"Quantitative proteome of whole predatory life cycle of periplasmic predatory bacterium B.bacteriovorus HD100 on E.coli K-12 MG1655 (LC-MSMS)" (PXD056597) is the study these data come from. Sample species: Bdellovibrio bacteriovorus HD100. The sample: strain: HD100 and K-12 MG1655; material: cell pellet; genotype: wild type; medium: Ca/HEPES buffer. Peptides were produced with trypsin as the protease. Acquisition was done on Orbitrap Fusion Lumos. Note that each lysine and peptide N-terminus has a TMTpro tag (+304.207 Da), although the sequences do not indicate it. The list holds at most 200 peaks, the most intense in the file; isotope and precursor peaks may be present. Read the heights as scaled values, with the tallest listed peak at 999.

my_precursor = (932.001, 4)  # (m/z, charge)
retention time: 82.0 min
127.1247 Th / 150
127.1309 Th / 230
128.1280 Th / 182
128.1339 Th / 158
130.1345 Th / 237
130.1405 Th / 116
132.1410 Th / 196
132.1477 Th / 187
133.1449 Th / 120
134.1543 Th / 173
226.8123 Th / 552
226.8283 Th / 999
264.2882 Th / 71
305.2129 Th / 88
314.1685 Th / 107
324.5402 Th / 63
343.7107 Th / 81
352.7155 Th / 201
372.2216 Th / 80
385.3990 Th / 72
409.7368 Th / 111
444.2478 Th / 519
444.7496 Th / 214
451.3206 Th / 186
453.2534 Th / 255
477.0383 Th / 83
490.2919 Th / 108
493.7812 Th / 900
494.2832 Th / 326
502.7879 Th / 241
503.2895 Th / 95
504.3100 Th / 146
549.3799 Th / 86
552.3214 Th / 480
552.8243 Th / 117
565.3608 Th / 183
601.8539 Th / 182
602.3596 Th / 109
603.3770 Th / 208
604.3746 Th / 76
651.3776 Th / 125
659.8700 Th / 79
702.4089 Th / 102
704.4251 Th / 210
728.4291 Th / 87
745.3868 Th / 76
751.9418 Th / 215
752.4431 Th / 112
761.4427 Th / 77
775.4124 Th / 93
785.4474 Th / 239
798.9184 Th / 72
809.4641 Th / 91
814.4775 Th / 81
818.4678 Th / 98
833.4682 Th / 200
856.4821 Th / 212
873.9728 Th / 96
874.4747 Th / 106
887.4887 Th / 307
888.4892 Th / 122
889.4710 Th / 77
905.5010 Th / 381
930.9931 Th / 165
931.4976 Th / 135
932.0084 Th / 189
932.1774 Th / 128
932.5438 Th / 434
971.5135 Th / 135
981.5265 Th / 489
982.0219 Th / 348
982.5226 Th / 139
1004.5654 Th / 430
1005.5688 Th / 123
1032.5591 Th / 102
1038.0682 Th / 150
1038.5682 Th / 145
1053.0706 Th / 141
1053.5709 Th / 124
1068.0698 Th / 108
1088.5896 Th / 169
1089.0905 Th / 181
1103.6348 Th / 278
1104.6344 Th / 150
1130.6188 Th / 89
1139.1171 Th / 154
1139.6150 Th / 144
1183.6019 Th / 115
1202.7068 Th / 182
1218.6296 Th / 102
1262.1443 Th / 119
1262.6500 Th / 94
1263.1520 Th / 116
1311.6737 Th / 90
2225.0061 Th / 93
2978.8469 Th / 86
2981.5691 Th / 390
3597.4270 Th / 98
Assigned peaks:
| m/z | ion |
|---|---|
| 451.32 | y1 +K |
| 565.36 | y2 +N |
| 728.43 | y3 +Y |
| 785.45 | y4 +G |
| 856.48 | y5 +A |
| 971.51 | y6 +D |
| 702.41 | y7²⁺ +K |
| 751.94 | y8²⁺ +V |
| 809.46 | y9²⁺ +D |
| 873.97 | y10²⁺ +E |
| 981.53 | y12²⁺ +TN |
| 1038.07 | y13²⁺ +I |
| 1088.59 | y14²⁺ +T |
| 1139.12 | y15²⁺ +T |
| 1262.14 | y17²⁺ +DM |
| 1311.67 | y18²⁺ +V |
| 490.29 | b2 +GQ |
| 603.38 | b3 +L |
| 704.43 | b4 +T |
| 761.44 | b5 +G |
| 818.47 | b6 +G |
| 905.50 | b7 +S |
| 1004.57 | b8 +V |
| 1103.63 | b9 +V |
| 1202.71 | b10 +V |
| 887.49 | b7-H2O |
| 314.17 | int VVD |
| 305.21 | tag ion |
| 127.12 | reporter ion |
| 127.13 | reporter ion |
| 128.13 | reporter ion |
| 128.13 | reporter ion |
| 130.13 | reporter ion |
| 130.14 | reporter ion |
| 132.14 | reporter ion |
| 132.15 | reporter ion |
| 133.14 | reporter ion |
| 134.15 | reporter ion |
| 604.37 | b3+i |
| 752.44 | y8²⁺+i |
| 874.47 | y10²⁺+i |
| 888.49 | b7-H2O+i |
| 982.02 | y12²⁺+i |
| 982.52 | y12²⁺+2i |
| 1005.57 | b8+i |
| 1038.57 | y13²⁺+i |
| 1089.09 | y14²⁺+i |
| 1104.63 | b9+i |
| 1139.62 | y15²⁺+i |
| 1262.65 | y17²⁺+i |
| 1263.15 | y17²⁺+2i |
Suggested sequence: GQLTGGSVVVDMTTITNEDVKDAGYNK, probability 99%
PTMs: only the fixed ones
Monoisotopic mass: 3723.9811 Da
Bond coverage: 23 of 26
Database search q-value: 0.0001
Taxon: Bdellovibrio bacteriovorus
Order not fixed by the main ion series: G1-Q2, D11-M12, T16-N17